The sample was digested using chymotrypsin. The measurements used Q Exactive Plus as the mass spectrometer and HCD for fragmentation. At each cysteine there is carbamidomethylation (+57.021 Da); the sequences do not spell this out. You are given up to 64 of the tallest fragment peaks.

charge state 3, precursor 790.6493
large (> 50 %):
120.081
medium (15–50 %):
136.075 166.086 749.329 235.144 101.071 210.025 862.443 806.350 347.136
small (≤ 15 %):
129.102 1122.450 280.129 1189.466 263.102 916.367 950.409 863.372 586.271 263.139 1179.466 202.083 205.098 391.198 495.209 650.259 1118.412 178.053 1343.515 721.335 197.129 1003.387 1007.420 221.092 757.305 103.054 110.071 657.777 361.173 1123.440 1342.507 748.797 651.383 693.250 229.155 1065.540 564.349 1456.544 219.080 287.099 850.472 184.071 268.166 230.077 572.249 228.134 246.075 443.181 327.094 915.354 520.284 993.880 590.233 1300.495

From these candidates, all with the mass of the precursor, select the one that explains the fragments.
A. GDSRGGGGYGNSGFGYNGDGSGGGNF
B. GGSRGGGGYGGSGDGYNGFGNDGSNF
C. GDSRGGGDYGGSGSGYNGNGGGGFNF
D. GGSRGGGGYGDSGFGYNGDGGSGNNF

B.

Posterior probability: 99%
Identified fragments: 166.086 y(1) | 280.129 y(2) | 202.083 b(3) | 586.271 b(8) | 749.329 b(9) | 806.350 b(10) | 863.372 b(11) | 950.409 b(12) | 1007.420 b(13) | 1122.450 b(14) | 1179.466 b(15) | 590.233 b(15)++ | 757.305 b(18)++ | 916.367 b(21)++ | 263.102 y(2)-NH3 | 693.250 y(7)-NH3 | 184.071 b(3)-H2O | 495.209 b(13)-H2O++ | 748.797 b(18)-NH3++ | 993.880 b(23)-NH3++ | 721.335 a(9) | 205.098 int. GF | 221.092 int. GY | 230.077 int. ND | 287.099 int. GND | 120.081 imm. F | 136.075 imm. Y